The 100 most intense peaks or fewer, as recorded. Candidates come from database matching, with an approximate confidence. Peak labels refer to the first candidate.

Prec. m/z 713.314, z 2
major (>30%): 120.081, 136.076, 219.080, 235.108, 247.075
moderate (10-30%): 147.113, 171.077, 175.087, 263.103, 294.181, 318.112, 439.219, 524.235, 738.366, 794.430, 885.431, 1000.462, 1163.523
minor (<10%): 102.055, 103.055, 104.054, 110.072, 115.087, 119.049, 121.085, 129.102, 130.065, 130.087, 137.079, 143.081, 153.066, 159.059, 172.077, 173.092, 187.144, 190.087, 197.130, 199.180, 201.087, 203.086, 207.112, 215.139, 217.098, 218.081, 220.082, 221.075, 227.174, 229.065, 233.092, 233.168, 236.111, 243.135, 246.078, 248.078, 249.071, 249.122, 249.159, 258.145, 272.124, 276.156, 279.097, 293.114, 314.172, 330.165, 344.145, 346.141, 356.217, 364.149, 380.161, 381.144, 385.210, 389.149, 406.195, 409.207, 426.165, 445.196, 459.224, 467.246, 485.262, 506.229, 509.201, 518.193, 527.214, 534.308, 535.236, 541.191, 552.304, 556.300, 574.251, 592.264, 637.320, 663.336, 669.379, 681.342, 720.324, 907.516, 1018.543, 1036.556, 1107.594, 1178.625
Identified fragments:
* 147.11 = y1
* 294.18 = y2
* 409.21 = y3
* 524.24 = y4
* 637.32 = y5
* 738.37 = y6
* 885.43 = y7
* 1000.46 = y8
* 1163.52 = y9
* 263.10 = b2
* 426.17 = b3
* 541.19 = b4
* 129.10 = y1-H2O
* 130.09 = y1-NH3
* 506.23 = y4-H2O
* 235.11 = a2
* 187.14 = internal TI-CO
* 197.13 = internal TI-H2O
* 215.14 = internal TI
* 249.12 = internal FT
* 279.10 = internal YD
* 330.17 = internal TID
* 344.15 = internal IDD
* 346.14 = internal DFT-H2O
* 364.15 = internal DFT
* 445.20 = internal TIDD
* 527.21 = internal YDFT
* 120.08 = immonium F
* 136.08 = immonium Y
* 121.09 = immonium F isotope
* 137.08 = immonium Y isotope
* 236.11 = a2 isotope
Best match: DFYDFTIDDFK
ID confidence: very high, 99%
PTMs: none
Calculated mass: 1424.6136 Da
Matched intensity: 56%
Bonds covered: 9 of 10
Taxon: Bacillus subtilis

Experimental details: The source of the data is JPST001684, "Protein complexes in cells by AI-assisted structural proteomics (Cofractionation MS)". The sample was sourced from Bacillus subtilis subsp. subtilis str. 168. The digest was prepared with trypsin. Instrument = Q Exactive.